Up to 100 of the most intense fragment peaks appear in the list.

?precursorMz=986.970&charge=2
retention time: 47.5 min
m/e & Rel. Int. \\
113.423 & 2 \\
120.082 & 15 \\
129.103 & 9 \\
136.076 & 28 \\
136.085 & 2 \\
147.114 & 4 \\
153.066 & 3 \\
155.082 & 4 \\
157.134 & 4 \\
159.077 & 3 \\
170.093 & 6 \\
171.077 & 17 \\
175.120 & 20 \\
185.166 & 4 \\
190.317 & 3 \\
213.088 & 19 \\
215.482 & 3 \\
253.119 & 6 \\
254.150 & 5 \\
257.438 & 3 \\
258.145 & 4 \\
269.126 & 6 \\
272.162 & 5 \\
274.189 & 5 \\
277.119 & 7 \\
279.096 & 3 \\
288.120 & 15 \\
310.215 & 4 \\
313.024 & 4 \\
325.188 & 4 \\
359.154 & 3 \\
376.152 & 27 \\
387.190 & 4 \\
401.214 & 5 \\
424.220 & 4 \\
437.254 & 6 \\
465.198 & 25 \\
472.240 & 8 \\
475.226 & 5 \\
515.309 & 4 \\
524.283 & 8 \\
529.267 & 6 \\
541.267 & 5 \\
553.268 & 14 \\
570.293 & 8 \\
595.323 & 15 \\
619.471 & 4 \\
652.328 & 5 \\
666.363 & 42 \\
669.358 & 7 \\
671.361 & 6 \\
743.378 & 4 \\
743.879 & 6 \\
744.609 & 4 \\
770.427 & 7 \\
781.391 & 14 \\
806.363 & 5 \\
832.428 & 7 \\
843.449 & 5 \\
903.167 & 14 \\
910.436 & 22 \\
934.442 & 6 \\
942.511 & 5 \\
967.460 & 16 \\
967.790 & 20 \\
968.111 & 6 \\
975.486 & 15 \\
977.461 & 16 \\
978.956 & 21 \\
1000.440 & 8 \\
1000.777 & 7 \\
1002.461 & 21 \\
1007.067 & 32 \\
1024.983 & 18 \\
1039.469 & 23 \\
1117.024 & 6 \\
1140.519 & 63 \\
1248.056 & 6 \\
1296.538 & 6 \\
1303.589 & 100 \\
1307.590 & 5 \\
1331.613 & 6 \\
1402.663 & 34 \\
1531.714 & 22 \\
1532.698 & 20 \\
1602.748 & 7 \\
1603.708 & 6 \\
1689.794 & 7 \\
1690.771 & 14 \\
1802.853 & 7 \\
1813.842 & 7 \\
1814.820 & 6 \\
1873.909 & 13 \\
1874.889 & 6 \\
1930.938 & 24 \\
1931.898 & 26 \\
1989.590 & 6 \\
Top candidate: [Acetyl]-GAISAEVYTEEDAASYVR
Certainty: 99%
Lower-ranked matches: nothing close
Mods: acetylation on the N-terminus
Chemical formula: C85H129N21O33
Calculated mass: 1971.9062 Da
Intensity explained: 46%
Source protein: cAMP-dependent protein kinase type I-alpha regulatory subunit (PRKAR1A, P10644)
Residues: 98-115
Species: Homo sapiens
Neutral mass: 1971.925 Da
Marked peaks:
1303.589 y11
1140.519 y10
666.363 y6
1402.663 y12
136.076 imm(Y)
1039.469 y9
1531.714 y13
910.436 y8
175.120 y1
171.077 b2
595.323 y5
288.120 int(SAE)
553.268 b6-H2O
781.391 y7
1873.909 y17
524.283 y4
1602.748 y14
1802.853 y16
1689.794 y15
934.442 b9
437.254 y3
274.189 y2
254.150 int(AIS-H2O)
1307.590 b12
272.162 int(AIS)
652.328 b7-H2O
387.190 int(SAEV)
424.220 b5-H2O
159.077 int(SA)
153.066 b2-H2O

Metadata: In terms of species, the sample is from Homo sapiens. The proteins had been digested by trypsin. Fragmentation type: HCD.